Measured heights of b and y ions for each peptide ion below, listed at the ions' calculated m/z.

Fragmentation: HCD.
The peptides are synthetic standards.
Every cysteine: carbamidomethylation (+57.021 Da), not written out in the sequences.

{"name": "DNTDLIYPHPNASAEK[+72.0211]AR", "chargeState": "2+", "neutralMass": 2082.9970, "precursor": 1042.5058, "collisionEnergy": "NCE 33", "mz_array": [175.119, 230.077, 331.125, 446.152, 446.272, 508.262, 559.236, 576.791, 672.320, 706.849, 804.421, 918.464, 1015.517, 1152.576, 1249.628, 1412.692, 1525.776], "intensity_array": [0.257, 0.132, 0.055, 0.357, 0.088, 0.048, 0.303, 0.138, 0.074, 0.086, 0.055, 0.066, 0.822, 0.130, 1.000, 0.358, 0.093], "label": ["y1", "b2", "b3", "b4", "y3", "y9^2", "b5", "y10^2", "b6", "y12^2", "y7", "y8", "y9", "y10", "y11", "y12", "y13"]}

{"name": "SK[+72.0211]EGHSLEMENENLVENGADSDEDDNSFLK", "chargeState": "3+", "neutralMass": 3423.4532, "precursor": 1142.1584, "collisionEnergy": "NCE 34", "mz_array": [147.113, 260.197, 288.155, 407.265, 600.764, 608.340, 698.310, 722.306, 723.367, 811.394, 835.870, 940.437, 967.437, 1071.478, 1169.496, 1200.520, 1284.523, 1314.563, 1355.560, 1412.581, 1526.624, 1655.667, 1670.733], "intensity_array": [0.618, 0.328, 0.365, 0.403, 0.352, 0.571, 0.334, 0.548, 0.353, 0.541, 1.000, 0.971, 0.401, 0.752, 0.561, 0.569, 0.908, 0.324, 0.368, 0.524, 0.524, 0.841, 0.351], "label": ["y1", "y2", "b2", "y3", "b10^2", "y5", "b6", "b12^2", "y6", "b7", "b14^2", "b8", "y8", "b9", "y10", "b10", "y11", "b11", "y12", "y13", "y14", "y15", "b14"]}

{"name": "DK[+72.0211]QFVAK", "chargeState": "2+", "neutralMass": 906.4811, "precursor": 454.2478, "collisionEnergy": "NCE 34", "mz_array": [147.113, 218.150, 316.150, 317.218, 396.734, 444.209, 464.287, 591.277, 592.345, 690.346, 792.461], "intensity_array": [0.772, 1.000, 0.451, 0.367, 0.076, 0.383, 0.386, 0.150, 0.528, 0.021, 0.056], "label": ["y1", "y2", "b2", "y3", "y6^2", "b3", "y4", "b4", "y5", "b5", "y6"]}

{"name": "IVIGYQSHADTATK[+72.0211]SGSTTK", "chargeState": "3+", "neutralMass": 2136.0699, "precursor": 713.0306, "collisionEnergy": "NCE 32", "mz_array": [147.113, 213.160, 248.160, 326.244, 349.208, 383.265, 390.709, 436.240, 441.232, 493.262, 580.294, 679.341, 688.836, 732.352, 779.399, 780.410, 796.382, 877.913, 881.457, 906.424, 945.466, 952.495, 962.966, 1012.500, 1053.542, 1168.569, 1239.606, 1357.675, 1376.665, 1463.697], "intensity_array": [0.090, 0.806, 0.100, 0.008, 0.078, 0.008, 0.048, 0.041, 0.037, 0.123, 0.306, 0.004, 0.060, 0.143, 0.010, 0.158, 0.028, 0.091, 0.117, 0.499, 0.006, 0.081, 1.000, 0.050, 0.063, 0.131, 0.125, 0.009, 0.085, 0.087], "label": ["y1", "b2", "y2", "b3", "y3", "b4", "y7^2", "y4", "y8^2", "y5", "y6", "b13^2", "y13^2", "y14^2", "b14^2", "y7", "y15^2", "y16^2", "y8", "y17^2", "b18^2", "y9", "y18^2", "y19^2", "y10", "y11", "y12", "b13", "y13", "y14"]}